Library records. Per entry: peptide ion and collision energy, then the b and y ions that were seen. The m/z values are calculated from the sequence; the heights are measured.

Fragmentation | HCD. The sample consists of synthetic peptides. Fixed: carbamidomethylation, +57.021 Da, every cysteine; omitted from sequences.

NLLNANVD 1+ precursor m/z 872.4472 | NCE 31
228.134 / 999 "b2"
233.113 / 60 "y2"
341.218 / 759 "b3"
455.261 / 230 "b4"
526.298 / 519 "b5"
640.341 / 90 "b6"
739.410 / 150 "b7"

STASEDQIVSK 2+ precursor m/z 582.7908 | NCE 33
147.113 / 179 "y1"
189.087 / 679 "b2"
234.145 / 730 "y2"
260.124 / 77 "b3"
333.213 / 602 "y3"
347.156 / 51 "b4"
446.297 / 269 "y4"
453.232 / 51 "y8²⁺"
574.356 / 230 "y5"
591.226 / 26 "b6"
689.383 / 512 "y6"
719.284 / 26 "b7"
818.425 / 423 "y7"
905.457 / 999 "y8"
976.495 / 833 "y9"

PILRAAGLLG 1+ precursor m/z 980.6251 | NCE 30
211.144 / 385 "b2"
324.228 / 177 "b3"
480.329 / 999 "b4"
551.366 / 229 "b5"
622.404 / 239 "b6"
657.404 / 177 "y7"
679.425 / 177 "b7"
770.488 / 146 "y8"
792.509 / 343 "b8"
905.593 / 552 "b9"

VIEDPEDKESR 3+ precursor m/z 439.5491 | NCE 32
175.119 / 20 "y1"
213.160 / 60 "b2"
262.151 / 140 "y2"
317.661 / 20 "y5²⁺"
382.183 / 20 "y6²⁺"
391.194 / 80 "y3"
430.709 / 999 "y7²⁺"
488.223 / 90 "y8²⁺"
519.289 / 120 "y4"
552.744 / 80 "y9²⁺"
609.286 / 50 "y10²⁺"
634.315 / 200 "y5"
763.358 / 140 "y6"
860.411 / 240 "y7"
975.438 / 50 "y8"
1104.480 / 20 "y9"

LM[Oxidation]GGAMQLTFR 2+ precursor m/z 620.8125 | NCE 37
175.119 / 130 "y1"
261.127 / 80 "b2"
318.148 / 20 "b3"
322.187 / 70 "y2"
423.235 / 120 "y3"
536.319 / 150 "y4"
664.378 / 190 "y5"
795.418 / 200 "y6"
866.455 / 110 "y7"
923.477 / 160 "y8"
980.498 / 999 "y9"
1127.534 / 20 "y10"

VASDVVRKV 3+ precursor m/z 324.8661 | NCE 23
171.113 / 80 "b2"
246.181 / 20 "y2"
300.713 / 130 "y5²⁺"
358.227 / 140 "y6²⁺"
373.172 / 30 "b4"
401.743 / 659 "y7²⁺"
428.256 / 130 "b8²⁺"
437.261 / 999 "y8²⁺"
501.351 / 270 "y4"
600.419 / 180 "y5"
715.446 / 240 "y6"
802.478 / 60 "y7"

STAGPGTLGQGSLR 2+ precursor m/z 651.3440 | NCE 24
175.119 / 50 "y1"
189.087 / 90 "b2"
260.124 / 30 "b3"
288.203 / 30 "y2"
317.146 / 210 "b4"
375.235 / 30 "y3"
432.257 / 130 "y4"
471.220 / 30 "b6"
493.275 / 999 "y10²⁺"
521.786 / 939 "y11²⁺"
557.304 / 679 "y12²⁺"
560.315 / 60 "y5"
572.267 / 60 "b7"
607.828 / 60 "y13²⁺"
617.337 / 539 "y6"
685.352 / 60 "b8"
730.421 / 270 "y7"
742.373 / 10 "b9"
831.468 / 100 "y8"
870.432 / 20 "b10"
888.490 / 70 "y9"
985.543 / 340 "y10"
1042.564 / 180 "y11"
1113.601 / 90 "y12"